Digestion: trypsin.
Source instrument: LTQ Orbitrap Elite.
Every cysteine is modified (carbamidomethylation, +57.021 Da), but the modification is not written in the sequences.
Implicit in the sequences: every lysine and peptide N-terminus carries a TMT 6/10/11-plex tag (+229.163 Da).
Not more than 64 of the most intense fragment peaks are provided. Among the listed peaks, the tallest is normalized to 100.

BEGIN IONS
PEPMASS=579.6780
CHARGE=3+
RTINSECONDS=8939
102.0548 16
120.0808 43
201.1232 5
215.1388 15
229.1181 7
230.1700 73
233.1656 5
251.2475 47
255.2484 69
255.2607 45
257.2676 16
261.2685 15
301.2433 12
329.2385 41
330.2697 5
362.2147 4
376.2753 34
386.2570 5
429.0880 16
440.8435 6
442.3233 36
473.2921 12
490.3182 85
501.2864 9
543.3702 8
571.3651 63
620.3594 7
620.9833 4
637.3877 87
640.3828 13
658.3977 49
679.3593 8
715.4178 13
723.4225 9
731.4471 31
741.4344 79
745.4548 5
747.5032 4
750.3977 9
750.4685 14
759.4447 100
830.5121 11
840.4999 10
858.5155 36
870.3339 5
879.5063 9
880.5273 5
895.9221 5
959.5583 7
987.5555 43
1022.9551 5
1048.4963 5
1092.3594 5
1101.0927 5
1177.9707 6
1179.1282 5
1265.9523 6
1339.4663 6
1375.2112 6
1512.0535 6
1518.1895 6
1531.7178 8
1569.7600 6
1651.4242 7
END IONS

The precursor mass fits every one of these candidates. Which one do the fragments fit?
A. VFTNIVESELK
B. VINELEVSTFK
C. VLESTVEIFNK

VLESTVEIFNK, choice C. b and y ions with a match: 2 for A, 3 for B and 12 for C.

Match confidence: confident
Fragment assignments: 102.05 imm(E) | 120.08 imm(F) | 201.12 internal TV | 229.12 internal VE | 230.17 whole tag | 301.24 a1 | 329.24 b1 | 376.28 y1 | 442.32 b2 | 473.29 y2-NH3 | 490.32 y2 | 543.37 a3 | 571.37 b3 | 620.36 y3-NH3 | 637.39 y3 | 640.38 b4-H2O | 658.40 b4 | 731.45 a5 | 741.43 b5-H2O | 750.47 y4 | 759.44 b5 | 840.50 b6-H2O | 858.52 b6 | 879.51 y5 | 959.56 a7 | 987.56 b7